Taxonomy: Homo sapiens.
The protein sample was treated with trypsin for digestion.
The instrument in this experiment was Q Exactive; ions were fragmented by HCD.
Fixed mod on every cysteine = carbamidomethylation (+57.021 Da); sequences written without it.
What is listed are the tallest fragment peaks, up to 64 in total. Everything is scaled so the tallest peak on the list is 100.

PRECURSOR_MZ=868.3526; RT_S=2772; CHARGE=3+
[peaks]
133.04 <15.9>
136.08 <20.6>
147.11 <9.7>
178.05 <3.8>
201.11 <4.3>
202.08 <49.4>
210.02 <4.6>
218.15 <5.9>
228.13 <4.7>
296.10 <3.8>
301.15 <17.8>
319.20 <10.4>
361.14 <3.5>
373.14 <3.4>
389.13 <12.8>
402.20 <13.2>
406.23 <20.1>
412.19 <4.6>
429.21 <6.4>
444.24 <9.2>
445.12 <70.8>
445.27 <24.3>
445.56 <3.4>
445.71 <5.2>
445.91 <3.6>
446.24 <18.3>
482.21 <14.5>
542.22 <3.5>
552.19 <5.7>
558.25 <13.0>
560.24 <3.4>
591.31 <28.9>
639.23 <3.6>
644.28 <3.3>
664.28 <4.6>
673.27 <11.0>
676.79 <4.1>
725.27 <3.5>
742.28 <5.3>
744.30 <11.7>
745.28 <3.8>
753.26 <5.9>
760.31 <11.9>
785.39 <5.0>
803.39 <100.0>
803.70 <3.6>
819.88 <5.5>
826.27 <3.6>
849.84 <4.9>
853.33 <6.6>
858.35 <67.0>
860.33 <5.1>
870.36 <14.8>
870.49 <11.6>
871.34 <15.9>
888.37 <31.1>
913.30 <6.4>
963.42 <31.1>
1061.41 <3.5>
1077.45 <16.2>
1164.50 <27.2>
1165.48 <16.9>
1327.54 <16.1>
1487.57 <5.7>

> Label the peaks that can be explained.
133.04 -> imm. C(cam) | 136.08 -> imm. Y | 147.11 -> y1 | 202.08 -> b2 | 218.15 -> y2 | 228.13 -> internal-VQ | 301.15 -> b3 | 319.20 -> y3 | 373.14 -> internal-QED | 389.13 -> internal-PMC | 402.20 -> y8²⁺ | 406.23 -> y4 | 412.19 -> b4-NH3 | 429.21 -> b4 | 482.21 -> y9²⁺ | 552.19 -> internal-PMCY | 558.25 -> b5 | 591.31 -> y6 | 664.28 -> y12²⁺ | 673.27 -> b6 | 744.30 -> y13²⁺ | 760.31 -> b7 | 785.39 -> y8-H2O | 803.39 -> y8 | 849.84 -> y15-NH3²⁺ | 858.35 -> y15²⁺ | 870.36 -> b8-H2O | 871.34 -> b8-NH3 | 888.37 -> b8 | 963.42 -> y9 | 1077.45 -> y10 | 1164.50 -> y11 | 1327.54 -> y12 | 1487.57 -> y13

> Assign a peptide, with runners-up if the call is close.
{"SNVQEDSQPMCYSNCPDGQSTAK": "secure"}

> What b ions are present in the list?
b2, b3, b4, b5, b6, b7 and b8.